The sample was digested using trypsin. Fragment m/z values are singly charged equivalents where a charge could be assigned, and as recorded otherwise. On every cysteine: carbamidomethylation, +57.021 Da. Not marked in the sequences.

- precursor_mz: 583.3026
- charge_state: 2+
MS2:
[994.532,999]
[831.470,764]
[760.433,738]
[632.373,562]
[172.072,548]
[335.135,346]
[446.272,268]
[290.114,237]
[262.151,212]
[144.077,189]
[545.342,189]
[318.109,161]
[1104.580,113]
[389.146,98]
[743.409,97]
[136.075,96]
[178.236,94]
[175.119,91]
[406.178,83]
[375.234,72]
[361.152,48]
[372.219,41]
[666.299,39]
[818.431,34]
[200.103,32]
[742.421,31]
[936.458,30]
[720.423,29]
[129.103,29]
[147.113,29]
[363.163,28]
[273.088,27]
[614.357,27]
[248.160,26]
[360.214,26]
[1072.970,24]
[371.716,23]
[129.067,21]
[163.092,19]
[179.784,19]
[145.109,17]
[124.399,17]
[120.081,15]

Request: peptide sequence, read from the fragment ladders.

The precursor sits at m/z 583.3026 with charge 2+, so the neutral mass is 1164.591 Da.

y ladder (C-terminus first), start = water + proton (19.018):
y1 175.119: +156.101 = R
y2 262.151: +87.032 = S
y3 375.234: +113.083 = L/I
y4 446.272: +71.038 = A
y5 545.342: +99.070 = V
y6 632.373: +87.031 = S
y7 760.433: +128.060 = Q
y8 831.470: +71.037 = A
y9 994.532: +163.062 = Y
Last y ion to MH+: 171.07 = maybe G + N; order not shown

b ions: N-terminus first, starting mass one proton (1.007):
b 172.072: +171.065 = maybe G + N; order not shown
b 335.135: +163.063 = Y

Combined: {171.065}YAQSVALSR. These steps give only the mass of each gap. Mass does not tell L from I, so L stands for either.

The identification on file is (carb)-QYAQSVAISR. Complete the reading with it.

Gap 171.065 -> (carb)-Q (171.064)
Peptide mass: 1164.589 Da (calculated).

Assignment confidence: strong, 85%
Fragment annotation: 136.075 is Y immonium; 144.077 is a1; 172.072 is b1; 175.119 is y1; 200.103 is internal AQ; 262.151 is y2; 318.109 is b2-NH3; 335.135 is b2; 371.716 is y7-H2O^2; 375.234 is y3; 389.146 is b3-NH3; 446.272 is y4; 545.342 is y5; 614.357 is y6-H2O; 632.373 is y6; 742.421 is y7-H2O; 743.409 is y7-NH3; 760.433 is y7; 831.470 is y8; 994.532 is y9